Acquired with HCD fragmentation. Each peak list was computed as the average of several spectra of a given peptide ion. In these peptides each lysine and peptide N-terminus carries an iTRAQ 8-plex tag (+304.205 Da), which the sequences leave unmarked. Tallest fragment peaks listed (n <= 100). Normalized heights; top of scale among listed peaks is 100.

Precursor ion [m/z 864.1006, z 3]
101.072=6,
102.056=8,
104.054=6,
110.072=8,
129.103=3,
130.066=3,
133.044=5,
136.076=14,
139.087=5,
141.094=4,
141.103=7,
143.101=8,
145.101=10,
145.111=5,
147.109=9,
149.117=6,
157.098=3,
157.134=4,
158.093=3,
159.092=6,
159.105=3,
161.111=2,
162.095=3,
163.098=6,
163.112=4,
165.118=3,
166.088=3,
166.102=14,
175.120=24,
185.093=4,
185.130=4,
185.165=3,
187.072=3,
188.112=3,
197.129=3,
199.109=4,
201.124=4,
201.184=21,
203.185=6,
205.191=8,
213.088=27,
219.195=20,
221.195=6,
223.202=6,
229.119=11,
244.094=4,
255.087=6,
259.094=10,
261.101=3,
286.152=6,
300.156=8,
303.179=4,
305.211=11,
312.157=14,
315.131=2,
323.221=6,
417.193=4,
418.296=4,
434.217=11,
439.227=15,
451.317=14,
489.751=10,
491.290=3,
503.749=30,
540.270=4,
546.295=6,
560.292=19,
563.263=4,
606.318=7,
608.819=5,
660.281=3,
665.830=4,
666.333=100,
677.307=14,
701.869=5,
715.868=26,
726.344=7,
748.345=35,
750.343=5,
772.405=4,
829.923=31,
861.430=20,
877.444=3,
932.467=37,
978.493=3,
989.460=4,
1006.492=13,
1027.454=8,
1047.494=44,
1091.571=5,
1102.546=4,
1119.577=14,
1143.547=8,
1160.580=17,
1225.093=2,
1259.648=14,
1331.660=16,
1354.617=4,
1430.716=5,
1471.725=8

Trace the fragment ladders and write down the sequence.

Precursor m/z 864.1006, charge 3+, neutral mass 2589.280 Da.

We read the y series from the C-terminus, starting from water plus a proton (19.018):
y1 175.120: +156.102 = R
y2 303.179: +128.059 = Q
y3 434.217: +131.038 = M
y4 563.263: +129.046 = E
y5 677.307: +114.044 = N
y6 748.345: +71.038 = A
y7 861.430: +113.085 = L/I
y8 932.467: +71.037 = A
y9 1047.494: +115.027 = D
y10 1160.580: +113.086 = L/I
y11 1259.648: +99.068 = V
y13 1471.725: +212.077 = tentatively D + P, order unknown
MH+ exceeds the last y ion by 1118.56, corresponding to unidentified residues

b series | from N-terminus | start H+ (1.007):
b1 491.290: +490.283 = W with the terminal +304.21
b2 606.318: +115.028 = D
b4 877.444: +271.126 = tentatively D + R, order unknown
b5 1006.492: +129.048 = E
b6 1119.577: +113.085 = L/I
b8 1331.660: +212.083 = tentatively D + P, order unknown
b9 1430.716: +99.056 = V

What the steps support is WD<271.126>EL<212.083>VLDALANEMQR; they leave the rest open. L is written for L/I.

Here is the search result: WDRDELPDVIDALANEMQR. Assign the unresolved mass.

271.126: RD, 271.128 by calculation
212.083: PD, 212.080 by calculation
Calculated mass 2589.280 Da; observed 2589.280 Da.

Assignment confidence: confident, 99%
Peak labels:
y1: 175.120
y2: 303.179
y3: 434.217
y4: 563.263
y5: 677.307
y6: 748.345
y7: 861.430
y8: 932.467
y9: 1047.494
y10: 1160.580
y11: 1259.648
y13: 1471.725
b1: 491.290
b2: 606.318
b4: 877.444
b4++: 439.227
b5: 1006.492
b5++: 503.749
b6: 1119.577
b6++: 560.292
b7++: 608.819
b8: 1331.660
b8++: 666.333
b9: 1430.716
b9++: 715.868
b10++: 772.405
b11++: 829.923
y1-NH3: 158.093
y2-NH3: 286.152
y3-NH3: 417.193
y5-NH3: 660.281
y10-NH3: 1143.547
b5-NH3: 989.460
b6-NH3: 1102.546
a5: 978.493
a6: 1091.571
internal AL-CO: 157.134
internal PD-CO: 185.093
internal AL: 185.130
internal DA: 187.072
internal ID-CO: 201.124
internal PD: 213.088
internal ID: 229.119
internal NE: 244.094
internal IDA: 300.156
internal PDV: 312.157
internal ANE: 315.131
internal PDVID: 540.270
imm Q: 101.072
imm E: 102.056
imm M: 104.054
imm W: 159.092
intact tag: 305.211